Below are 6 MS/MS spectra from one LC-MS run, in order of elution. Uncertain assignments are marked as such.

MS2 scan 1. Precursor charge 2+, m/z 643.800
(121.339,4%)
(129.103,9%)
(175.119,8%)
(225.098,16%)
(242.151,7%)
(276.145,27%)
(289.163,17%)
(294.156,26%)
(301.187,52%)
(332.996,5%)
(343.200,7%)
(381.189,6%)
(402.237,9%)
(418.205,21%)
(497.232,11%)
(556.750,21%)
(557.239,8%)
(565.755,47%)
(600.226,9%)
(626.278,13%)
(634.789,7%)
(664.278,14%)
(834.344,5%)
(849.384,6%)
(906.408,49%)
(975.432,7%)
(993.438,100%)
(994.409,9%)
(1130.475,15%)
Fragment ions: y1 +R = 175.119 | y2 +N = 289.163 | y3 +E = 418.205 | y5 +MD = 664.278 | y6 +K(cam) = 849.384 | y7 +G = 906.408 | y8 +S = 993.438 | y8++ = 497.232 | y9++ +H = 565.755 | b3 +GVH = 294.156 | b4 +S = 381.189 | b10++ = 556.750 | y8-H2O = 975.432 | y9-NH3++ = 557.239 | b3-H2O = 276.145 | a2 = 129.103 | prec-H2O++ = 634.789 | int HS = 225.098
Top candidate: GVHSGK(cam)MDENR, probability 75%

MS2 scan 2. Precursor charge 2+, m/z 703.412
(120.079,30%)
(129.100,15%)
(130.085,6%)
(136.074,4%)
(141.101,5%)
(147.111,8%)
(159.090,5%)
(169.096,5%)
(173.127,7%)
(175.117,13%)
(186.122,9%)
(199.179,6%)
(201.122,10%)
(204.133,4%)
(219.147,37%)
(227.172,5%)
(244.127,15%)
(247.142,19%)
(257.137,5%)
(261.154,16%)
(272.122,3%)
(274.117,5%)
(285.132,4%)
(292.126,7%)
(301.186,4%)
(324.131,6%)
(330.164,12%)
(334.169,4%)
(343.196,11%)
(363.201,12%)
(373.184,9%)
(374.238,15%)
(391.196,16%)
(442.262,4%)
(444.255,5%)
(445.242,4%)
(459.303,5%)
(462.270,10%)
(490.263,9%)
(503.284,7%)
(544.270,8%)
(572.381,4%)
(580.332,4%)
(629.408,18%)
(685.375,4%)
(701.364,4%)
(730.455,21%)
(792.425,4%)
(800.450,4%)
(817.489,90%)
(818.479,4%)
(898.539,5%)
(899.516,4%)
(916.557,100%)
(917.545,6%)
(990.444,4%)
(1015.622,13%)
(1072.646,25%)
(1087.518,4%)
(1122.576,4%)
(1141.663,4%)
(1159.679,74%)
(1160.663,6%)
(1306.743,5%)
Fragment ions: y1 +R = 175.117 | y3 +K(cam)V = 459.303 | y4 +L = 572.381 | y5 +G = 629.408 | y6 +T = 730.455 | y7 +S = 817.489 | y8 +V = 916.557 | y9 +V = 1015.622 | y10 +G = 1072.646 | y11 +S = 1159.679 | y11++ = 580.332 | y12 +F = 1306.743 | b2 +VF = 247.142 | b3 +S = 334.169 | b4 +G = 391.196 | b5 +V = 490.263 | y7-NH3 = 800.450 | y8-H2O = 898.539 | y8-NH3 = 899.516 | y11-H2O = 1141.663 | b4-H2O = 373.184 | a2 = 219.147 | a4 = 363.201 | a5 = 462.270 | int SGV = 244.127 | int FSG-H2O = 274.117 | int FSG = 292.126 | int SGVV = 343.196 | immonium F = 120.079
Top candidate: VFSGVVSTGLK(cam)VR, probability 75%

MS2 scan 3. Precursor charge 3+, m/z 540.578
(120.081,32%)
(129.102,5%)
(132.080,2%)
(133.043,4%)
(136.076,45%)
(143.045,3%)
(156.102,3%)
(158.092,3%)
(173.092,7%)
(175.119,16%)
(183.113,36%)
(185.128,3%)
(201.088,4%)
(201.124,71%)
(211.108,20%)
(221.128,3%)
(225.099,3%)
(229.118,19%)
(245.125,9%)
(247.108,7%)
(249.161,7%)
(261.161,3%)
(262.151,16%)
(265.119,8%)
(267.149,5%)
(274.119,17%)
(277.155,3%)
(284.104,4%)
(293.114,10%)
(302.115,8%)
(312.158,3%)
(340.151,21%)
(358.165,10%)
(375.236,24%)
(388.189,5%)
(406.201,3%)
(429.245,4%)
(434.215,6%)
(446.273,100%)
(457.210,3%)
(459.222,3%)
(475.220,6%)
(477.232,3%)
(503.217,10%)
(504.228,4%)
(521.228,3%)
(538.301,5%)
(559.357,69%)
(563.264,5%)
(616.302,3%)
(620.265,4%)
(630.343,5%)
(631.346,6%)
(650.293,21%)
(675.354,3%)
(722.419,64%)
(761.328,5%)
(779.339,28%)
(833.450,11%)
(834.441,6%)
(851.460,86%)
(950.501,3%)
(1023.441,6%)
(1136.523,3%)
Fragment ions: y1 +R = 175.119 | y3 +TV = 375.236 | y4 +Y = 538.301 | y5 +H = 675.354 | y8 +GC(cam)M = 1023.441 | y9 +L = 1136.523 | y1-NH3 = 158.092 | y8-H2O++ = 503.217 | immonium C(cam) = 133.043 | immonium Y = 136.076
Top candidate: QMSHLGC(cam)MHYTVR, probability 55%

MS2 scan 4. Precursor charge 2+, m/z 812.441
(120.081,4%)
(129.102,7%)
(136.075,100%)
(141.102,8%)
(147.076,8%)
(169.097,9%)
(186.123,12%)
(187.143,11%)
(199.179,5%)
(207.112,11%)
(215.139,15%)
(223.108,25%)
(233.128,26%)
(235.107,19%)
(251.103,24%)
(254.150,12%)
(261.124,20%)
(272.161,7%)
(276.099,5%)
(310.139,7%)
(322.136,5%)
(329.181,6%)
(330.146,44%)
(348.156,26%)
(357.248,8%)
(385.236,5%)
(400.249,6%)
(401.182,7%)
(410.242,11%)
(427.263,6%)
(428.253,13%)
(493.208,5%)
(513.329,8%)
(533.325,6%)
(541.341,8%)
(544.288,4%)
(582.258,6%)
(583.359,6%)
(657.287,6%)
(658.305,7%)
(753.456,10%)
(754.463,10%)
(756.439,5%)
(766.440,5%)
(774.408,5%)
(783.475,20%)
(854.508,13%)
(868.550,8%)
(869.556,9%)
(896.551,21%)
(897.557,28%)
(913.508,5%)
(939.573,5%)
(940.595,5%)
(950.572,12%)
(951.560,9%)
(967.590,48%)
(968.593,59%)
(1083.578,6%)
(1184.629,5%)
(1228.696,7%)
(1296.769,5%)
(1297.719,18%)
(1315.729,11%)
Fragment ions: y2 +AG = 147.076 | y3 +Y = 310.139 | y6 +PYS = 657.287 | b2 +IT = 215.139 | b3 +G = 272.161 | b6 +LGV = 541.341 | b8 +K(cam)G = 783.475 | b9 +I = 896.551 | b10 +A = 967.590 | b3-H2O = 254.150 | b8-NH3 = 766.440 | b10-NH3 = 950.572 | b13-NH3 = 1297.719 | a2 = 187.143 | int TGLG = 329.181 | int PYS-H2O = 330.146 | int PYS = 348.156 | int K(cam)GIA = 427.263 | int PYSYA = 582.258 | immonium Y = 136.075
Top candidate: ITGLGVK(cam)GIAPYSYAG, probability 40%

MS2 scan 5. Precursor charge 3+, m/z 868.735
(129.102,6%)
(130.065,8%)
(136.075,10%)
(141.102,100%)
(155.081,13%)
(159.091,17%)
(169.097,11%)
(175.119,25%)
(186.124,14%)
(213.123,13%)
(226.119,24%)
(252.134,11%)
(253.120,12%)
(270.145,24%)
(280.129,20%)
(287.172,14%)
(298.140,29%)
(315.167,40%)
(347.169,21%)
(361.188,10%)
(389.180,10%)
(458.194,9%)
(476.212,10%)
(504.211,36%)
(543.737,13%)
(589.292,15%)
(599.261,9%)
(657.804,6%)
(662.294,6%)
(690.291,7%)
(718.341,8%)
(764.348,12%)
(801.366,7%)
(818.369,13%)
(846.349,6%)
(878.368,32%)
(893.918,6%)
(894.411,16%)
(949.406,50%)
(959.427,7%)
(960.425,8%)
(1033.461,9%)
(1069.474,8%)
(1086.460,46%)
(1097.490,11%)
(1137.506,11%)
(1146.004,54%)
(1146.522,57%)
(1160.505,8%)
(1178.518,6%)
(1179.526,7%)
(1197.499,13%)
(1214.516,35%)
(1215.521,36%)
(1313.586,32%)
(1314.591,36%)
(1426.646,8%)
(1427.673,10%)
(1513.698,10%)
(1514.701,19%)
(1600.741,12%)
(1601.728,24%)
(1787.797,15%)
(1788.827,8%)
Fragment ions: y1 +R = 175.119 | y3 +GD = 347.169 | y4 +E = 476.212 | y5 +L = 589.292 | y6 +E = 718.341 | y7 +C(cam) = 878.368 | y8 +A = 949.406 | y9 +H = 1086.460 | y9++ = 543.737 | y10 +Q = 1214.516 | y11 +V = 1313.586 | y12 +I = 1426.646 | y13 +S = 1513.698 | y14 +S = 1600.741 | y15++ +W = 893.918 | b1 +(cam)-K = 186.124 | b2 +E = 315.167 | b7 = 818.369 | b10 +WSS = 1178.518 | b21++ = 1215.521 | y4-H2O = 458.194 | y10-NH3 = 1197.499 | y10-NH3++ = 599.261 | b2-NH3 = 298.140 | b4-H2O++ = 226.119 | b10-H2O = 1160.505 | a2 = 287.172 | int PG = 155.081 | int PGAY = 389.180 | int PGAYD = 504.211 | int PGAYDW = 690.291 | immonium Y = 136.075 | immonium W = 159.091 | b10 M+1 = 1179.526 | y11 M+1 = 1314.591 | y13 M+1 = 1514.701
Top candidate: (cam)-KEPGAYDWSSIVQHAC(cam)ELEGDR, probability 40% or K(cam)EPGAYDWSSIVQHAC(cam)ELEGDR, probability 35%

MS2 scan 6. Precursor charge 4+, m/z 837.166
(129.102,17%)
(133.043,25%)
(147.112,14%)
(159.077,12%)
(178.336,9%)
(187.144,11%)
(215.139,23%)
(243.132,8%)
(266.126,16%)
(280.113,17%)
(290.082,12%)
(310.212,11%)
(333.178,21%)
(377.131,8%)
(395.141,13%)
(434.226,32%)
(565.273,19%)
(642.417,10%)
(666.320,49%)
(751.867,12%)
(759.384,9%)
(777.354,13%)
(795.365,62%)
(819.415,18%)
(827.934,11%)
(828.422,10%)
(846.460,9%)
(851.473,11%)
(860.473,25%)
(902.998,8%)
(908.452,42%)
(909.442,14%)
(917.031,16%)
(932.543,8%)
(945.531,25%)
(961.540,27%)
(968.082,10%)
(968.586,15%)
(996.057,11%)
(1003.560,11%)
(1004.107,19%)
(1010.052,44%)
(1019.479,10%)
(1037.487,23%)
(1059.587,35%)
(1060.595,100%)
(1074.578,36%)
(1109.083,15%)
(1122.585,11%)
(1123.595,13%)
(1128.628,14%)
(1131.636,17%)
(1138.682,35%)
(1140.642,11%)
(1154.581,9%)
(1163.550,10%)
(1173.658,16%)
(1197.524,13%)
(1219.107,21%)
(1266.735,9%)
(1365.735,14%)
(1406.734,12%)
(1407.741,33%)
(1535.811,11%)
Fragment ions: y1 +K = 147.112 | y3 +GE = 333.178 | y4 +T = 434.226 | y5 +M = 565.273 | y6 +T = 666.320 | y7 +E = 795.365 | y8 +L = 908.452 | y9 +E = 1037.487 | y10 +C(cam) = 1197.524 | b2 +LT = 215.139 | b15++ = 860.473 | b16++ +L = 917.031 | b17++ +G = 945.531 | b18++ +E = 1010.052 | b19++ +E = 1074.578 | b20++ +C(cam) = 1154.581 | b21++ +E = 1219.107 | y1-H2O = 129.102 | y7-H2O = 777.354 | y9-H2O = 1019.479 | b3-H2O = 310.212 | b15-H2O++ = 851.473 | a2 = 187.144 | int TG = 159.077 | int EC(cam) = 290.082 | immonium C(cam) = 133.043
Top candidate: LTITYGPKVVRNEFTLGEEC(cam)ELETMTGEK at M+1, probability 99%
Cleavages seen: 14 of 28

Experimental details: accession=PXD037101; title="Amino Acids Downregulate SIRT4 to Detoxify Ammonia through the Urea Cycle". The sample is from Mus musculus. The sample: material: liver; extract: carbamyl-lysine peptide immunoenrichment. The peptides result from digestion with trypsin. Spectra were acquired by HCD fragmentation; the instrument was Orbitrap Fusion Lumos.